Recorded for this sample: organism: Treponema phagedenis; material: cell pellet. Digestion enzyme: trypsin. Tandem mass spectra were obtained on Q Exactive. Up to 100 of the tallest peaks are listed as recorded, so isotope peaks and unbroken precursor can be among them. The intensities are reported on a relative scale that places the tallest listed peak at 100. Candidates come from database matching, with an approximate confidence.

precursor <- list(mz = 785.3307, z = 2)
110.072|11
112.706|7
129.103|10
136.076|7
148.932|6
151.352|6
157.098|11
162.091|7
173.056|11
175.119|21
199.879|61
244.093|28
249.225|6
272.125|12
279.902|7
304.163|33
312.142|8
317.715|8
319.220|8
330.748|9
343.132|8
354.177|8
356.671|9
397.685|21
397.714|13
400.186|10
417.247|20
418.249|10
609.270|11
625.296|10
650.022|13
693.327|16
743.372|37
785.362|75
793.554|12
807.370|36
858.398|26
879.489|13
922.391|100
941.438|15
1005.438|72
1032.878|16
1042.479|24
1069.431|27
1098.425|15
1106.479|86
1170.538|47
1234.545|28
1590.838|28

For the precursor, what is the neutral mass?
That works out to 1568.647 Da: (m/z − 1.00728) × 2.

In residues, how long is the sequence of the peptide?
Residues: 14.

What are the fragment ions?
b2+ (173.056), y1+ (175.119), b3+ (272.125), y2+ (304.163), b5+ (400.186), y3+ (417.247), y3+ M+1 (418.249), y5+ (693.327), y6-CH4SO+ (743.372), y6+ (807.370), y7-CH4SO+ (858.398), y7+ (922.391), y8-CH4SO+ (1005.438), y8+ (1069.431), y9-CH4SO+ (1106.479), y11-CH4SO+ (1234.545)

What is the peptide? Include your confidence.
DGVGATM[Oxidation]DNM[Oxidation]ELER [very high]